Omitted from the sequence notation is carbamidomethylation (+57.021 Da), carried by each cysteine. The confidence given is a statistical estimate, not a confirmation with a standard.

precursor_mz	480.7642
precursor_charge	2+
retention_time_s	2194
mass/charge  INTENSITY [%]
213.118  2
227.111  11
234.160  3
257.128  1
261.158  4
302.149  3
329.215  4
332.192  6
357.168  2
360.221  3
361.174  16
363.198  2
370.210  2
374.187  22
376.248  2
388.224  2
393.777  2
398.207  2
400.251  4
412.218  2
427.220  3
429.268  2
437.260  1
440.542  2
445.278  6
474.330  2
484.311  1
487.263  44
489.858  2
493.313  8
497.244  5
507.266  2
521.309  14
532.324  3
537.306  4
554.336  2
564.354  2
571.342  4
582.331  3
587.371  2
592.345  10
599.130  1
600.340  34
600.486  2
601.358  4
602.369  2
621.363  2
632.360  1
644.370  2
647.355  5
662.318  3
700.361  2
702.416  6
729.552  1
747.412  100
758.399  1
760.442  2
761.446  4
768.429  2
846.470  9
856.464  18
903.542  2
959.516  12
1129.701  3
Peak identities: 227.111 (y2), 261.158 (FI internal), 332.192 (IFA internal), 374.187 (y3), 445.278 (IIFA internal), 487.263 (y4), 521.309 (FIIF internal), 600.340 (y5), 747.412 (y6), 846.470 (y7)
Match: NVFIIFAH (high)
Calculated mass: 959.5229 Da | Precursor mass error: -9.4 ppm | Intensity explained: 58% | Backbone bonds with an ion: 6 of 7 | Protein's organism: Periconia digitata | Precursor neutral mass: 959.514 Da | Cleavage: one end was not made by the enzyme | Order not fixed by the main ion series: A7-H8

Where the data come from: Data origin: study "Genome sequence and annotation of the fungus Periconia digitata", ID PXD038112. Sample from Periconia digitata. Digestion of the proteins employed trypsin. Instrument | timsTOF Pro.